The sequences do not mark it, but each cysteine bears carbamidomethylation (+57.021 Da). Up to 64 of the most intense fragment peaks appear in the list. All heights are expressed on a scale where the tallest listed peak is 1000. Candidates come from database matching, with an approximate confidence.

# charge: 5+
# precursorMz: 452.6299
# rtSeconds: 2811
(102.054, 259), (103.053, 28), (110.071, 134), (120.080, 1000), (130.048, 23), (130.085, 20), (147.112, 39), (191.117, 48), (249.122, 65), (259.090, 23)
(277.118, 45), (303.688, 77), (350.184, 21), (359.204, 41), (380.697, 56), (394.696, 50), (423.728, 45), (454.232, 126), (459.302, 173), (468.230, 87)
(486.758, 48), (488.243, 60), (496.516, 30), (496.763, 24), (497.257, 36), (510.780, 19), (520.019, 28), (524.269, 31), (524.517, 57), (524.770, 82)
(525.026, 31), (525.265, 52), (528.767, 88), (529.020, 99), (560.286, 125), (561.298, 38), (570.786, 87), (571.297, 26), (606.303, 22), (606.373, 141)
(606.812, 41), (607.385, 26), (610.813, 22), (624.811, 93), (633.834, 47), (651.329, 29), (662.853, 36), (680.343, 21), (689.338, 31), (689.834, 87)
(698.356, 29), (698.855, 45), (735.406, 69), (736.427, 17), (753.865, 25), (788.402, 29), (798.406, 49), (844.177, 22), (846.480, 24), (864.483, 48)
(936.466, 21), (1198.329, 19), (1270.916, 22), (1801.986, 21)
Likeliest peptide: FEARFFHLAFEEEFGRVK (0.99)
PTMs: none | Chemical formula: C108H151N27O27 | Calculated monoisotopic mass: 2258.1273 Da | Error: -6.3 ppm | Taxon: Homo sapiens | Residues the ladder does not order: F1-E2, A3-F5, G15-V17
Peaks accounted for:
- y(1), 147.112
- y(4), 459.302
- y(5), 606.373
- y(5) 2+, 303.688
- y(6), 735.406
- y(8) 2+, 497.257
- y(9) 2+, 570.786
- y(10) 2+, 606.303
- y(11) 2+, 662.853
- b(2), 277.118
- b(5), 651.329
- b(6), 798.406
- b(7) 2+, 468.230
- b(8) 2+, 524.770
- b(8) 3+, 350.184
- b(9) 2+, 560.286
- b(10) 2+, 633.834
- b(11) 2+, 698.356
- y(1)-NH3, 130.085
- y(6)-H2O 2+, 359.204
- y(7)-H2O 2+, 423.728
- y(8)-H2O 2+, 488.243
- b(10)-H2O 2+, 624.811
- b(11)-H2O 2+, 689.338
- b(11)-NH3 2+, 689.834
- b(12)-H2O 2+, 753.865
- a(2), 249.122
- internal EE, 259.090
- imm E, 102.054
- imm H, 110.071
- imm F, 120.080
- b(11) 2+ 13C, 698.855

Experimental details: Taxonomy: Homo sapiens. The digest was prepared with trypsin. Fragmentation type: HCD.